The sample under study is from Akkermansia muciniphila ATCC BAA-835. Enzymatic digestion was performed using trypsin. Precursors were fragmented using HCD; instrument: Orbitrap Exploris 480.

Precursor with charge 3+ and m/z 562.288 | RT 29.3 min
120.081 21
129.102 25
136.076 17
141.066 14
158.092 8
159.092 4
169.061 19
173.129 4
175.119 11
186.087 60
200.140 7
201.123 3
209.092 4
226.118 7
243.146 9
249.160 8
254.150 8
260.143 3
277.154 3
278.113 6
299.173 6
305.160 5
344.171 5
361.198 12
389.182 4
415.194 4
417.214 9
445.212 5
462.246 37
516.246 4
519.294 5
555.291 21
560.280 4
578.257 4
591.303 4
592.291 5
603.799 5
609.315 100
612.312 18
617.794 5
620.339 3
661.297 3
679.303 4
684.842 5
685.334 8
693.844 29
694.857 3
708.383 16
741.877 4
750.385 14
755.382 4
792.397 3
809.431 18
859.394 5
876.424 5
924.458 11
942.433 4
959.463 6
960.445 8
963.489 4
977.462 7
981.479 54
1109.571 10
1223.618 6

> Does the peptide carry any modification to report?
No modifications to list.

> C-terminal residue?
R = arginine.

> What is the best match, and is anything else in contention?
ANIYNKGDTVFTWR (very strong)

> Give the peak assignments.
y1 (175.119) | y2 (361.198) | y3 (462.246) | y4 (609.315) | y4^2 (305.160) | y5 (708.383) | y6 (809.431) | y7 (924.458) | y8 (981.479) | y9 (1109.571) | y9^2 (555.291) | y11^2 (693.844) | y12^2 (750.385) | b2 (186.087) | b3 (299.173) | b8 (876.424) | b9 (977.462) | b11^2 (612.312) | y2-17 (344.171) | y4-18 (591.303) | y4-17 (592.291) | y6-17 (792.397) | y11-18^2 (684.842) | y11-17^2 (685.334) | y12-17^2 (741.877) | b2-17 (169.061) | b4-17 (445.212) | b8-17 (859.394) | b9-18 (959.463) | b9-17 (960.445) | b11-17^2 (603.799) | a2 (158.092) | int. TV-28 (173.129) | int. TV (201.123) | int. NK (243.146) | int. IY-28 (249.160) | int. IY (277.154) | int. YN (278.113) | int. NKGD (415.194) | int. IYNK (519.294) | imm F (120.081) | imm Y (136.076) | imm W (159.092)

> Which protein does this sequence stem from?
beta-N-acetylhexosaminidase (Amuc_2019, B2UP58), residues 349 to 362.

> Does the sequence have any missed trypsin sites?
1, on the C-terminal side of K6.